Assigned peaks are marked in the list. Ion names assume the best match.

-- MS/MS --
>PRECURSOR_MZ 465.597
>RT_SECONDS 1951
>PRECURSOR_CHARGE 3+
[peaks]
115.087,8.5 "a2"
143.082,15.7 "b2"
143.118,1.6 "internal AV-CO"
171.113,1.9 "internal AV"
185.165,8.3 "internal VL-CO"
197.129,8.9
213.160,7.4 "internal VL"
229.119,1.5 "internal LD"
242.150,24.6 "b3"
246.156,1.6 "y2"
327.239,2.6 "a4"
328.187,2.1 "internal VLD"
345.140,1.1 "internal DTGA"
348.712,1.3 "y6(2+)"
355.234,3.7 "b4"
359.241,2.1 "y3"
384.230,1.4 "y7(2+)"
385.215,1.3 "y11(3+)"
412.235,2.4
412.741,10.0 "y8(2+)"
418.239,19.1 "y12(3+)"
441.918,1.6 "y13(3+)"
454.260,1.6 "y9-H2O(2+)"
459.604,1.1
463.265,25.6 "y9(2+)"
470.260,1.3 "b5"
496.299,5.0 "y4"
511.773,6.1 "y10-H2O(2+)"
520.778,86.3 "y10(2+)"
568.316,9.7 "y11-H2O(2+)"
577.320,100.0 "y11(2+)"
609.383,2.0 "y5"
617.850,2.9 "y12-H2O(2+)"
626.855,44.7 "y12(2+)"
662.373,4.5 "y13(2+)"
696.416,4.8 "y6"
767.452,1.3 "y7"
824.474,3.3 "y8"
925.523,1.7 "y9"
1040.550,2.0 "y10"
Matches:
- AAVLDTGASIHLAR | confident, 99%
Mods: none
Formula: C60H103N19O19
Intensity explained: 97%

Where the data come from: Sample details: run type: standard. Tandem mass spectra were obtained by HCD. Source: synthetic peptides.